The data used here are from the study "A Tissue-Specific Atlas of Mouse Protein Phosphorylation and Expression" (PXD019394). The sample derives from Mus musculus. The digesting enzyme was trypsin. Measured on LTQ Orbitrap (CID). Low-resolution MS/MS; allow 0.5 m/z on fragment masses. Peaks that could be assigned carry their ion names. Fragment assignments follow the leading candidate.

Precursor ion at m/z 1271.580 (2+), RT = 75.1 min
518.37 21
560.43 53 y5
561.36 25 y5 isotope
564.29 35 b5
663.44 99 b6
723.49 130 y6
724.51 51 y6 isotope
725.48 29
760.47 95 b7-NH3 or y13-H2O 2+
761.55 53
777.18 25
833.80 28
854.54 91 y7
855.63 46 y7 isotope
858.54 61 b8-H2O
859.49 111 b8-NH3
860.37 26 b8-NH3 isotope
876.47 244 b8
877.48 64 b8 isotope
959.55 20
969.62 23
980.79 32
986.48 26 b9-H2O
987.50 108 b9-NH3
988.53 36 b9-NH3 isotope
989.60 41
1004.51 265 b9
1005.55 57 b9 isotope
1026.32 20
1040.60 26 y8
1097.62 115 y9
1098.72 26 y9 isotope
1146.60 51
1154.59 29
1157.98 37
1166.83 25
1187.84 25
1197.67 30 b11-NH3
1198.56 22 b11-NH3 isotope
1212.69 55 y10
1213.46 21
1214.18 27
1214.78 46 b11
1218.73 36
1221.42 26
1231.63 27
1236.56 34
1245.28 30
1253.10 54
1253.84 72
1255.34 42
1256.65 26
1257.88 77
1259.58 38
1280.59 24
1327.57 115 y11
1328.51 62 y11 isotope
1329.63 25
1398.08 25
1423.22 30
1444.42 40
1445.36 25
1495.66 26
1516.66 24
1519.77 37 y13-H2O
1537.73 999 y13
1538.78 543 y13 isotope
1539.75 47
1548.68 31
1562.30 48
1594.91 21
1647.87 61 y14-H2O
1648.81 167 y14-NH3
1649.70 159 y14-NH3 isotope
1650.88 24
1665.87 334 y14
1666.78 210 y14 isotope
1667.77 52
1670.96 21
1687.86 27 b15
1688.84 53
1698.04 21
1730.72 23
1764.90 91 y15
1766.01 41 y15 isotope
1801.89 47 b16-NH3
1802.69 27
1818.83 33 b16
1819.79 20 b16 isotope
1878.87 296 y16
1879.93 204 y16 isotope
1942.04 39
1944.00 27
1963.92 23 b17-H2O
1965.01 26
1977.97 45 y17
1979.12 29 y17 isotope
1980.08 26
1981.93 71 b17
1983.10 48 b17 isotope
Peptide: DGDYIVNVQPIDDGWMYGTVQR isolated at M+1
Match confidence: very likely, 85%
Modified residues: none
Calculated monoisotopic mass: 2540.1642 Da
Bond coverage: 12 of 21
Protein: LIM zinc-binding domain-containing Nebulette (Nebl, Q9DC07)
Residues: 233-254
Neutral mass: 2541.145 Da (M+1 peak)
Order not shown by the fragments: D1-I5, P10-I11, G18-R22